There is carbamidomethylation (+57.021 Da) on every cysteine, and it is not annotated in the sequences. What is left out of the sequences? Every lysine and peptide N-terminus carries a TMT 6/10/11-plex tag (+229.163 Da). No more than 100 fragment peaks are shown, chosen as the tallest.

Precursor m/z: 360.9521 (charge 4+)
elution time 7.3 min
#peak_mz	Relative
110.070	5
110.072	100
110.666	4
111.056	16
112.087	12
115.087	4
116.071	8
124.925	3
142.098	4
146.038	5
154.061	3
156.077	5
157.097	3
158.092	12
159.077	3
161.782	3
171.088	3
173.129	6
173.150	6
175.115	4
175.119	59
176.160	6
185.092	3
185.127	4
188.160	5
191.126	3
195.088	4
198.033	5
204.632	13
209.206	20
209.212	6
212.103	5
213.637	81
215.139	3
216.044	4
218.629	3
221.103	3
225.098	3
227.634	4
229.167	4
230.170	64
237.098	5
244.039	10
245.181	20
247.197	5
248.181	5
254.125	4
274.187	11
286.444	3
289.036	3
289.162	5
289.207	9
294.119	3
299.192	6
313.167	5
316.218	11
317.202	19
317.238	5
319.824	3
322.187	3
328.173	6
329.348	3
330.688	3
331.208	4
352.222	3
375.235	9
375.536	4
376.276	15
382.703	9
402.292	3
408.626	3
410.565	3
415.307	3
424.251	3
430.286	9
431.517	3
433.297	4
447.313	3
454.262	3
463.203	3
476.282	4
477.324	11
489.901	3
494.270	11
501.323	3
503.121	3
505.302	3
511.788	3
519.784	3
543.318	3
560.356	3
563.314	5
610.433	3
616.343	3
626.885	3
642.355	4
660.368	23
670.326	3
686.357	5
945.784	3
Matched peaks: 175.119 is y1, 274.187 is y2, 375.235 is y3, 476.282 is y4, 563.314 is y5, 660.368 is y6, 330.688 is y6^2, 494.270 is y9^2, 375.536 is y10^3, 317.202 is b1, 454.262 is b2, 227.634 is b2^2, 313.167 is b4^2, 158.092 is y1-17, 642.355 is y6-18, 218.629 is b2-18^2, 382.703 is b5-17^2, 289.207 is a1, 328.173 is internal GNR, 110.072 is imm. H, 112.087 is imm. R-17, 230.170 is tag ion
Ranking:
#1 SHGNRPSTTVR (0.99)
PTMs: only the fixed ones; Chemical formula: C56[13C]4H102N21[15N]O19; Calculated mass: 1439.7796 Da; Intensity explained: 45%; Cleavages seen: 9 of 10; Source protein: Katanin p60 ATPase-containing subunit A1 (KATNA1, O75449); Organism: Homo sapiens; Observed mass: 1439.779 Da; Stretches of unproven order: G3-N4

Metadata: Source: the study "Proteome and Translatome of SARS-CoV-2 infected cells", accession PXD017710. Sample species: Homo sapiens. Experimental condition: run type: fraction series; material: cells; fraction: 7. Digestion of the proteins employed trypsin. Mass spectrometer: Q Exactive HF. Fragmentation method: HCD.